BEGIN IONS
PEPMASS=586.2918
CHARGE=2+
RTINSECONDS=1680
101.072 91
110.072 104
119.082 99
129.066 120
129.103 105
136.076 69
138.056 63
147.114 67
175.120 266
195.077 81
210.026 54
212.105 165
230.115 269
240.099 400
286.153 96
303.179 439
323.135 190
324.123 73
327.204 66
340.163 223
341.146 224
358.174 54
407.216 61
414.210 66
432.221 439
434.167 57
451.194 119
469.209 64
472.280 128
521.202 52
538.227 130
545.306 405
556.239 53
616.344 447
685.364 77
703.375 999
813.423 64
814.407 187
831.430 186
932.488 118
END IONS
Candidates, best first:
1. (pyro)-QQTQSALEQR [almost certain, 99%]
PTMs: cyclisation to pyroglutamate on the N-terminus; Share of listed intensity explained: 85%; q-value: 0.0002
Ion assignments:
- 175.120: y1+
- 303.179: y2+
- 432.221: y3+
- 545.306: y4+
- 616.344: y5+
- 703.375: y6+
- 831.430: y7+
- 932.488: y8+
- 240.099: b2+
- 341.146: b3+
- 469.209: b4+
- 556.239: b5+
- 286.153: y2-NH3+
- 414.210: y3-H2O+
- 685.364: y6-H2O+
- 813.423: y7-H2O+
- 814.407: y7-NH3+
- 407.216: y7-H2O++
- 323.135: b3-H2O+
- 324.123: b3-NH3+
- 451.194: b4-H2O+
- 538.227: b5-H2O+
- 212.105: a2+
- 230.115: QT internal
- 340.163: QTQ-H2O internal
- 358.174: QTQ internal
- 101.072: immonium Q

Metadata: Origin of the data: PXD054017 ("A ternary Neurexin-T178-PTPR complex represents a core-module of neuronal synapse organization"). The study's record names Mus musculus and Rattus norvegicus. Peptides were generated by digestion with trypsin. Precursors were fragmented using HCD.